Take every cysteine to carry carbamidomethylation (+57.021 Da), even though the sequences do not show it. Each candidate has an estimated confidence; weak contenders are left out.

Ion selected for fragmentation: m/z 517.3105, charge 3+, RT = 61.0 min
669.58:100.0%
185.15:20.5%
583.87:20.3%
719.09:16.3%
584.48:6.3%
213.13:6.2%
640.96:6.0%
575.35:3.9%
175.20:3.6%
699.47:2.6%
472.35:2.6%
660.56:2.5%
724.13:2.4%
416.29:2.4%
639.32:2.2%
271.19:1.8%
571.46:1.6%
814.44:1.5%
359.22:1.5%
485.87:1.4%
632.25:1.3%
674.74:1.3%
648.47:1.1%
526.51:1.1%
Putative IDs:
1) LVGNPVRDQVLALR: 99%
Modified residues: none
Theoretical neutral mass: 1548.9100 Da
Error: -0.2 ppm
Matched intensity: 87%
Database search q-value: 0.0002
Neutral mass: 1548.910 Da
Fragment matches:
175.20 → y1
359.22 → y3
472.35 → y4
699.47 → y6
814.44 → y7
583.87 → y10++
640.96 → y11++
669.58 → y12++
719.09 → y13++
213.13 → b2
660.56 → y12-H2O++
185.15 → a2

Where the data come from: The study's record names Rhizobium sp. Leaf68 and Sphingomonas sp. Leaf257. Digestion protease: trypsin. Instrument = Orbitrap Fusion; fragmentation = HCD. Low-resolution MS/MS; allow 0.5 m/z on fragment masses.